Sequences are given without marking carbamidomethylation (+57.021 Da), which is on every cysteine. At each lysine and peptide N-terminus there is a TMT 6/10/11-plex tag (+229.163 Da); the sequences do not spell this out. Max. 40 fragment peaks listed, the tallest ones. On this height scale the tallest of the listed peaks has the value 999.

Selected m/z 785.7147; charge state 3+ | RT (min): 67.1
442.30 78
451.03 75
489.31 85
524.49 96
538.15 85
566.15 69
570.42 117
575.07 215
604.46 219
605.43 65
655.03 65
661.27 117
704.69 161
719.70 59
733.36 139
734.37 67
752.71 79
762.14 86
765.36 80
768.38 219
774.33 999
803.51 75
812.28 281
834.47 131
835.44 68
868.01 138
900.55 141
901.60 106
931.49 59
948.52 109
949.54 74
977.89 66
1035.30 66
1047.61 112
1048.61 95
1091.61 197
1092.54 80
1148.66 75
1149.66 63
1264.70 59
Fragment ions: 489.31 is y4 | 733.36 is y6 | 834.47 is y7 | 948.52 is y8 | 655.03 is y12(2+) | 442.30 is b2 | 570.42 is b3 | 900.55 is b6 | 1047.61 is b7 | 524.49 is b7(2+) | 1148.66 is b8 | 575.07 is b8(2+) | 661.27 is b10(2+) | 704.69 is b11(2+) | 812.28 is b13(2+) | 931.49 is y8-17 | 604.46 is y11(2+) or y5 | 734.37 is y6 isotope | 835.44 is y7 isotope | 949.54 is y8 isotope | 1048.61 is b7 isotope | 1149.66 is b8 isotope
Proposed peptide: IVQSQDFTDGSNTEDSNLR [0.99]
Calculated mass: 2354.1189 Da; Error: +1.4 ppm; Explained intensity: 50%; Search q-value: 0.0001; Protein: Early estrogen-induced gene 1 protein (EEIG1, Q5T9C2); Protein positions: 333-351

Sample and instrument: Origin (species): Homo sapiens. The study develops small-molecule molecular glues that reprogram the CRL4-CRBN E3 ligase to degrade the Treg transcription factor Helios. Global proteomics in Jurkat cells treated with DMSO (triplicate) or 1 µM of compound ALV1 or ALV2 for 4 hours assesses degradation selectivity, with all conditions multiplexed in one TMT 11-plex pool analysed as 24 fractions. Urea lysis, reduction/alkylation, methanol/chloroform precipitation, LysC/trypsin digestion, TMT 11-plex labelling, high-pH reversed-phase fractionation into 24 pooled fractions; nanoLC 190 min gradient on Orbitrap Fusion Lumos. Sample details: run type: fraction series; strain: Jurkat; material: cells; health: T-cell acute lymphoblastic leukemia cell line; time: 4 hours; tmt channels: vehicle (DMSO) x3, ALV1 1 µM, ALV2 1 µM; fraction: 10. Protease: trypsin. The spectra come from Orbitrap Fusion Lumos, and fragmentation was by CID. Fragment m/z values are accurate only to about 0.5.